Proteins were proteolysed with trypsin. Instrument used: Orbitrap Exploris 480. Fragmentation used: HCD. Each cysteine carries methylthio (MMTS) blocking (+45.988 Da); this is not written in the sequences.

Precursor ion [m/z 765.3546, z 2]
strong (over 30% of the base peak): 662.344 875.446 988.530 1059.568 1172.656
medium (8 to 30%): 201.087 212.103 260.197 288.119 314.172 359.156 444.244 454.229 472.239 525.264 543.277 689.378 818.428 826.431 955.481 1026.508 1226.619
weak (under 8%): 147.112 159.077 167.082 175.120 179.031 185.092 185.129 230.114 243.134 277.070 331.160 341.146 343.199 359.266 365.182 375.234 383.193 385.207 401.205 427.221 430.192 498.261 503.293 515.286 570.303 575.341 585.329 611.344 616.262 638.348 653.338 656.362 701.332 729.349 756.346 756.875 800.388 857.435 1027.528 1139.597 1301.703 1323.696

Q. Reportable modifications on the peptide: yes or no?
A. Modifications to report: none.

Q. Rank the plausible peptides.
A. GCPSLAEHWQSIR (confidence 99%)

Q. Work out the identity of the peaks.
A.
662.344: y11++
1026.508: y8
689.378: y5
826.431: y6
955.481: y7
1226.619: y10
570.303: y9++
1323.696: y11
175.120: y1
1139.597: y9
653.338: y11-H2O++
375.234: y3
503.293: y4
756.346: precursor-H2O++
179.031: a2
Probably mixed in: ASAELALGENSEVLK (2+), giving y1 147.112, b2 159.077, b3 230.114, y2 260.197, b4 359.156, y3 359.266, b5 472.239, b6 543.277, y5 575.341, b7 656.362, y7 818.428, y8 875.446, y9 988.530, y10 1059.568, y11 1172.656, y12 1301.703